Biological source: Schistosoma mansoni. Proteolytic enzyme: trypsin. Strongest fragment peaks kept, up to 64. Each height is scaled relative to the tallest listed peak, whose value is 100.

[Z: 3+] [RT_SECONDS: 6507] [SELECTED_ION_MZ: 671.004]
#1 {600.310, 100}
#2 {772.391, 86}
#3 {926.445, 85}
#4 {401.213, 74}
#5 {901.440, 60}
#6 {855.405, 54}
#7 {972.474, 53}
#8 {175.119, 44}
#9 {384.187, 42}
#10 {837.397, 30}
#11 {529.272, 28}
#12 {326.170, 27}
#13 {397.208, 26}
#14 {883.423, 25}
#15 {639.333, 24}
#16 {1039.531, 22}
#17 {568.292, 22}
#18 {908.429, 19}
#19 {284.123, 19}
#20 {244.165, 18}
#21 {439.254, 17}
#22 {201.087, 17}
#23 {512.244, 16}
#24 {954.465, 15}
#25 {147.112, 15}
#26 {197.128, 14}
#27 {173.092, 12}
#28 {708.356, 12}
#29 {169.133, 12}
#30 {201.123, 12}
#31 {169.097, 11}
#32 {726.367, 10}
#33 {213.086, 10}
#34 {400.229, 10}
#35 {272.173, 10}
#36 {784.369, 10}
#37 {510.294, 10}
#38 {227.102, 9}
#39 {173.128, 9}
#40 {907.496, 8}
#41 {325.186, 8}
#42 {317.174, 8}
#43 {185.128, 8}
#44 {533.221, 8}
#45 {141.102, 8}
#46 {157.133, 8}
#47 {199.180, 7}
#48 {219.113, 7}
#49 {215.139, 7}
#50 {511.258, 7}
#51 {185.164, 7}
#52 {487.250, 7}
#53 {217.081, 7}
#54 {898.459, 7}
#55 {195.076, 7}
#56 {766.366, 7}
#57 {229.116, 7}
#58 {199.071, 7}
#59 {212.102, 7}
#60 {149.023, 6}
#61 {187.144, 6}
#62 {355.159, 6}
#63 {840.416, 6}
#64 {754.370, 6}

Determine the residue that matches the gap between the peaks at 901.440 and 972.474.
The separation is 71.034, consistent with alanine (A) at residue mass 71.037.

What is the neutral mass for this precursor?
From (m/z − 1.00728) × 3 we get 2009.990 Da.

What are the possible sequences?
APVELESEALAETAAQPER
Estimated confidence: 0.99

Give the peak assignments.
600.310 -> y5, 772.391 -> y7, 926.445 -> b9, 401.213 -> y3, 901.440 -> y8, 855.405 -> b8, 972.474 -> y9, 175.119 -> y1, 384.187 -> y3-NH3, 837.397 -> b8-H2O, 529.272 -> y4, 326.170 -> internal PVE, 397.208 -> b4, 883.423 -> y8-H2O, 639.333 -> b6, 1039.531 -> b10, 908.429 -> b9-H2O, 439.254 -> internal PVEL, 201.087 -> internal EA, 512.244 -> y4-NH3, 954.465 -> y9-H2O, 197.128 -> internal PV, 173.092 -> internal TA, 708.356 -> b7-H2O, 169.133 -> internal PV-CO, 201.123 -> internal VE-CO, 169.097 -> b2, 726.367 -> b7, 510.294 -> b5, 227.102 -> internal PE, 185.128 -> internal AL, 141.102 -> a2, 157.133 -> internal AL-CO, 511.258 -> y4-H2O, 217.081 -> internal ES, 229.116 -> internal VE, 199.071 -> internal ES-H2O, 355.159 -> internal QPE

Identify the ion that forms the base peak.
That's y5 at m/z 600.310, in other words the last 5 residues (AQPER), charge 1+.